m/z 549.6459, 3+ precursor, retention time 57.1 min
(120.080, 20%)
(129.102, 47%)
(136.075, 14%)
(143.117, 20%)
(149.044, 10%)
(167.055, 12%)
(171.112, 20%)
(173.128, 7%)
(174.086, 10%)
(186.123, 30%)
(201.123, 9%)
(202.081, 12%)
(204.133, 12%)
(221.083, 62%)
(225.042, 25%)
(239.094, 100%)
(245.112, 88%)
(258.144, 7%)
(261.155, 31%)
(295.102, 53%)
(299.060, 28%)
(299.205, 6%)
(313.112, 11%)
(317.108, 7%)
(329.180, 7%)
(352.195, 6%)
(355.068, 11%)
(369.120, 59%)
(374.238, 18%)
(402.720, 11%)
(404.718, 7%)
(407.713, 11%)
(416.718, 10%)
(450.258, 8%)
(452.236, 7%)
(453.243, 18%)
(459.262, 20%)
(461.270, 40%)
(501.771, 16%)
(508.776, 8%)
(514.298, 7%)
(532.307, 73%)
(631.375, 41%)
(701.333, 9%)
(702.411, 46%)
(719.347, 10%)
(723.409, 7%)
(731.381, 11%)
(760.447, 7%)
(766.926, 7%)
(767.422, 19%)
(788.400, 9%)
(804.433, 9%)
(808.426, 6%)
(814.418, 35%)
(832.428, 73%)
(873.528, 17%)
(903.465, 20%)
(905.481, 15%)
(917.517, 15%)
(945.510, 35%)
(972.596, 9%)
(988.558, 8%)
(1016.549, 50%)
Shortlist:
- IGGPRSYTIAVASLGKG (99%)
Modifications: none; Theoretical neutral mass: 1645.9152 Da; Backbone bonds with an ion: 11 of 16; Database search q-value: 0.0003; Protein's organism: Homo sapiens; Observed mass: 1645.916 Da
Assignments:
204.133: y2
261.155: y3
374.238: y4
461.270: y5
532.307: y6
631.375: y7
702.411: y8
767.422: y16++
171.112: b2
731.381: b7
832.428: b8
416.718: b8++
945.510: b9
1016.549: b10
508.776: b10++
186.123: y2-H2O
514.298: y6-H2O
258.144: y6-NH3++
450.258: y10-NH3++
814.418: b8-H2O
407.713: b8-H2O++
143.117: a2
804.433: a8
917.517: a9
988.558: a10
173.128: internal SL-CO
201.123: internal SL
299.205: internal LGK
329.180: internal AVAS
136.075: imm(Y)

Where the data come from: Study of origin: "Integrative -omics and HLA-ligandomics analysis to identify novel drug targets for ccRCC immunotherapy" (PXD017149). This one is from Homo sapiens. Recorded for this sample: material: tumor tissue; clinical group: clear cell renal cell carcinoma; extract: HLA class II peptides (Tü39 and L243 immunoprecipitation). Digestion protocol: none (no protease). Precursors were fragmented using HCD; instrument: LTQ Orbitrap.